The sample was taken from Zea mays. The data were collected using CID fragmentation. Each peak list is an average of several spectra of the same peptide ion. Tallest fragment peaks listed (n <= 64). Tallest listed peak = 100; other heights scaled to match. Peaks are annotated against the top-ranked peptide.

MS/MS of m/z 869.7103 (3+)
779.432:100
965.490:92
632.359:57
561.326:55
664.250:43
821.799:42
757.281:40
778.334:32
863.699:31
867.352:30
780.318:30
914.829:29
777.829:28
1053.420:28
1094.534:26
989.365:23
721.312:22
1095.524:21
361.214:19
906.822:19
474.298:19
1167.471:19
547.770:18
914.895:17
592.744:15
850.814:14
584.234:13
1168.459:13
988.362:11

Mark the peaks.
361.214 = y3 +SVR, 474.298 = y4 +L, 561.326 = y5 +S, 632.359 = y6 +A, 779.432 = y7 +F, 965.490 = y9 +GE, 1094.534 = y10 +E, 547.770 = y10^2+, 777.829 = y14^2+, 780.318 = b7, 867.352 = b8 +S, 1053.420 = b9 +W, 1167.471 = b10 +N, 584.234 = b10^2+, 664.250 = b11^2+ +C(+57.02), 757.281 = b13^2+ +GE, 821.799 = b14^2+ +E, 914.829 = b16^2+ +GE, 988.362 = b17^2+ +F, 863.699 = parent-H2O^3+, 778.334 = y14^2+ isotope, 1095.524 = y10 isotope, 1168.459 = b10 isotope

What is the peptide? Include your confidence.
{"DGENHNLSWNC(+57.02)GEEGEFASLSVR": "firm"}

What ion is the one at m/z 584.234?
At m/z 584.234 the ion is b10^2+, which denotes the first 10 residues (DGENHNLSWN), charge 2+.